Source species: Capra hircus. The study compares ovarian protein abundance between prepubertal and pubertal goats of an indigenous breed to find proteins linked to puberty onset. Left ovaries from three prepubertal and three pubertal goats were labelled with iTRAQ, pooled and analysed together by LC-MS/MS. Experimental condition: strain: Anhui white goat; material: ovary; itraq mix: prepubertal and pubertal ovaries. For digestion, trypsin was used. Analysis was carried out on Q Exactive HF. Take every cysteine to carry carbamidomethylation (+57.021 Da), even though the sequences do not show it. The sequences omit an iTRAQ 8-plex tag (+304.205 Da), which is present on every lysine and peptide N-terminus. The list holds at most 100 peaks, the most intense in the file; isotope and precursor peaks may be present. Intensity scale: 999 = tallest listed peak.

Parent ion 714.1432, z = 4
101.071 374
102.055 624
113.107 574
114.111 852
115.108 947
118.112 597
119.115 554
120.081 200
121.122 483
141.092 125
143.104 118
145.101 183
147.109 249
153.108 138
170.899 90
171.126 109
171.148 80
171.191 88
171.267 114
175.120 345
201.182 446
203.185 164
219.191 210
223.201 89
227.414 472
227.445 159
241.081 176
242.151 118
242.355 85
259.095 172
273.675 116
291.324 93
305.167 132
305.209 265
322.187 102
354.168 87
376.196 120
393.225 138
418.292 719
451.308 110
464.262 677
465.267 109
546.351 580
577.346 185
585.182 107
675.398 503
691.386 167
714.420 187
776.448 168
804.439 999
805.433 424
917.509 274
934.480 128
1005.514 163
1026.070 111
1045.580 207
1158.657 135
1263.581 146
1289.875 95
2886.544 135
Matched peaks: 175.120 (y1 +R), 322.187 (y2 +F), 393.225 (y3 +A), 464.262 (y4 +A), 577.346 (y5 +L), 691.386 (y6 +N), 805.433 (y7 +N), 934.480 (y8 +E), 1005.514 (y9 +A), 1263.581 (y11 +EE), 418.292 (b1 +L), 546.351 (b2 +Q), 675.398 (b3 +E), 804.439 (b4 +E), 917.509 (b5 +I), 1045.580 (b6 +Q), 1158.657 (b7 +L), 376.196 (y3-NH3), 776.448 (a4), 242.151 (IQ internal), 101.071 (Imm-Q), 102.055 (Imm-E), 305.209 (cleaved tag), 113.107 (reporter ion), 114.111 (reporter ion), 115.108 (reporter ion), 118.112 (reporter ion), 119.115 (reporter ion), 121.122 (reporter ion), 465.267 (y4 isotope)
Sequences that fit:
* LQEEIQLKEEAENNLAAFR, probability 99%
Modified residues: only the fixed ones
Calculated mass: 2852.5493 Da
Precursor error: -2.0 ppm
Bonds covered: 17 of 18
Precursor neutral mass: 2852.544 Da